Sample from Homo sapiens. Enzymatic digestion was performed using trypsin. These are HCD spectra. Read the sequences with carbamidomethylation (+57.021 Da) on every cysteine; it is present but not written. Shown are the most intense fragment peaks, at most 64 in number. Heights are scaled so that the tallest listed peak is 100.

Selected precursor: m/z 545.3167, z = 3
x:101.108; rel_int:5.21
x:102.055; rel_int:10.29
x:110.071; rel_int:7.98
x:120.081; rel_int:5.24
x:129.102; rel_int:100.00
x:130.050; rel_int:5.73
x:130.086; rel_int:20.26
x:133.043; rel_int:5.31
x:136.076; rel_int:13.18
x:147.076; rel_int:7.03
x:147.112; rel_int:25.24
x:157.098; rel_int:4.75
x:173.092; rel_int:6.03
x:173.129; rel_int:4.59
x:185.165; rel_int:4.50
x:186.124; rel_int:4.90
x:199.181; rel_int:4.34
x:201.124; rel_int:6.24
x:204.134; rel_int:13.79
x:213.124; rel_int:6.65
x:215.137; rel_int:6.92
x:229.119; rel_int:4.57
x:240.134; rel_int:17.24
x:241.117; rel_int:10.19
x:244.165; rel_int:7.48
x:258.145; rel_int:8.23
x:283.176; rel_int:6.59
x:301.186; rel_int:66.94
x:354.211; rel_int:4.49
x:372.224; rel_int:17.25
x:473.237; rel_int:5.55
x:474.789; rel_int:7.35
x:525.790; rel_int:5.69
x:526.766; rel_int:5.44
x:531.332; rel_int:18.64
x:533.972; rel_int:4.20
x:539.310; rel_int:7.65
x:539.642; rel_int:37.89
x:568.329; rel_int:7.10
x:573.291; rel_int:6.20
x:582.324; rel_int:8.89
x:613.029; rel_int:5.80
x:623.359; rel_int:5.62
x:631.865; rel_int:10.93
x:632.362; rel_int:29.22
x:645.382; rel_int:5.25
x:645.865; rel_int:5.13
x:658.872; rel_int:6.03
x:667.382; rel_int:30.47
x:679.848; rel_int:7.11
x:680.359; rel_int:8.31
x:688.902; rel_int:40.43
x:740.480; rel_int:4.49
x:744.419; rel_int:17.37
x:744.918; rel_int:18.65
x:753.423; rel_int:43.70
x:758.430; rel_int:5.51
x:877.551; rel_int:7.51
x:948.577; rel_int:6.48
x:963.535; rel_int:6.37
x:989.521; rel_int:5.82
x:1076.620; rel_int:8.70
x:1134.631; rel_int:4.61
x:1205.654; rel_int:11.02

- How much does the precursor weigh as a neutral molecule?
  1632.928 Da [(m/z − 1.00728) × 3].

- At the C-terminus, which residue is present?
  The residue is lysine (K).

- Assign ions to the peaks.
  101.11 a(1), 102.06 immonium E, 110.07 immonium H, 129.10 y(1)-H2O, 130.09 y(1)-NH3, 147.11 y(1), 173.13 int. LS-CO, 186.12 y(2)-H2O, 201.12 int. LS, 204.13 y(2), 229.12 int. DI, 240.13 b(2)-H2O, 241.12 b(2)-NH3, 258.15 b(2), 283.18 y(3)-H2O, 301.19 y(3), 354.21 y(4)-H2O, 372.22 y(4), 474.79 y(9)^2+, 525.79 b(9)^2+, 531.33 y(10)^2+, 539.31 prec-H2O^3+, 539.64 prec-NH3^3+, 573.29 b(5), 582.32 b(10)^2+, 631.87 b(11)^2+, 632.36 y(12)^2+, 658.87 b(12)-NH3^2+, 667.38 b(12)^2+, 688.90 y(13)^2+, 740.48 y(7), 744.42 b(14)^2+, 744.92 y(14)-NH3^2+, 753.42 y(14)^2+, 948.58 y(9)

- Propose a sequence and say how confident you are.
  {"KELSDIAHRIVAPGK": "near certain, 99%"}

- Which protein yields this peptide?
  Fructose-bisphosphate aldolase A (ALDOA, P04075), residues 14 to 28.

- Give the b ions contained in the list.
  b2, b5, b9, b10, b11, b12 and b14.

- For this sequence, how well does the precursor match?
  Error in ppm: -1.8 (calculated m/z 545.3177).